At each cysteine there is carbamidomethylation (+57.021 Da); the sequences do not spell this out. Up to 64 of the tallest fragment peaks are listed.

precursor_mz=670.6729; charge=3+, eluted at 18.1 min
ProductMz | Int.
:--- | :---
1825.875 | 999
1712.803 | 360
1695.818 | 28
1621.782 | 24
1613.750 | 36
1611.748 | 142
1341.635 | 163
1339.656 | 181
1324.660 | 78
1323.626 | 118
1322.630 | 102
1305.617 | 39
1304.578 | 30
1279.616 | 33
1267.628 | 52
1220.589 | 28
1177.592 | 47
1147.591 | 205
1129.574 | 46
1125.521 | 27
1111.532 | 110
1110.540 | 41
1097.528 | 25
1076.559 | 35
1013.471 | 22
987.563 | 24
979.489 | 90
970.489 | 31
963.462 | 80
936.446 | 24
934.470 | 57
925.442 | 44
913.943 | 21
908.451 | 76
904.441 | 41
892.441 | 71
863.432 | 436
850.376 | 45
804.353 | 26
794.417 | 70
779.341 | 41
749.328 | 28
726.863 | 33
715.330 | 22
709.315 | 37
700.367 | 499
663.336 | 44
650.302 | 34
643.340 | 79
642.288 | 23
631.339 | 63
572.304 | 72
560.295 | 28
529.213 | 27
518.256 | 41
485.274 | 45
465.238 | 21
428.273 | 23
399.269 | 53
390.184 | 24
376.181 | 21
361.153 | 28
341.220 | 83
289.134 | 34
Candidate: AILTCKPEYAYGASGSPPK - near certain, 99%
Calculated mass: 2008.9928 Da; Mass error: +2.0 ppm
Marked peaks: 341.22: y3 +PPK | 485.27: y5 +GS | 572.30: y6 +S | 643.34: y7 +A | 700.37: y8 +G | 863.43: y9 +Y | 934.47: y10 +A | 1097.53: y11 +Y | 1323.63: y13 +PE | 1611.75: y15 +CK | 1712.80: y16 +T | 1825.88: y17 +L | 1076.56: b9 | 1147.59: b10 +A | 1305.62: y13-H2O | 904.44: y17-H2O^2 | 1129.57: b10-H2O | 289.13: int(CK) | 390.18: int(TCK)

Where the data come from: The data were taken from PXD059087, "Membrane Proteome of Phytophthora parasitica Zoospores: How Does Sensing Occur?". Sample origin: Phytophthora nicotianae. Recorded for this sample: material: zoospore flagella membrane fraction; time: zoospore stage; medium: V8 liquid medium, then 2% water agar for 7 days, zoospores released in water; extract: membrane-enriched (Mem-PER), SDS-PAGE gel band in-gel tryptic digest. Protease: trypsin. Spectra from timsTOF Pro.